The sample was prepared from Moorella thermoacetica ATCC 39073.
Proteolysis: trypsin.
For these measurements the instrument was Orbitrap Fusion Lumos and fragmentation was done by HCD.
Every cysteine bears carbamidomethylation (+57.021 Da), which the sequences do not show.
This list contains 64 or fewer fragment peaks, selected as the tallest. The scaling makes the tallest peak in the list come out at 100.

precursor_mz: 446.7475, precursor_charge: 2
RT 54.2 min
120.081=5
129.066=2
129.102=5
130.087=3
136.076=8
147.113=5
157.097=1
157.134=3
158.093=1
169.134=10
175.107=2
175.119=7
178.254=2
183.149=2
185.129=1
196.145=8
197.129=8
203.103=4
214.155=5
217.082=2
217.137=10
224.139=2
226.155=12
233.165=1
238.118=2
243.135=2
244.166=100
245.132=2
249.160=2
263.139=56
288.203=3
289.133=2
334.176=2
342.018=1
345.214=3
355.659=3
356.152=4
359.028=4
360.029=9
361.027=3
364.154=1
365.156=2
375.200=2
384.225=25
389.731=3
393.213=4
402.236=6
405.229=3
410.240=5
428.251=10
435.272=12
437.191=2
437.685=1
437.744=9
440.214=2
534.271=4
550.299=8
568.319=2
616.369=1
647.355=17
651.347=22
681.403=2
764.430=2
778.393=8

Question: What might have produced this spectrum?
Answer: {"QITDFIR": 0.99}

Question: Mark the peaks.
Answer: y1 175.119 | y2 288.203 | y3 435.272 | y4 550.299 | y5 651.347 | y6 764.430 | y1-NH3 158.093 | b2-H2O 224.139 | b4-H2O 440.214 | a2 214.155 | precursor-H2O++ 437.744 | Imm-F 120.081
Further peaks fit a co-eluting peptide: IMLEVMR [z=2] - b2 245.132 | y3 405.229 | y4 534.271 | y5 647.355 | y6 778.393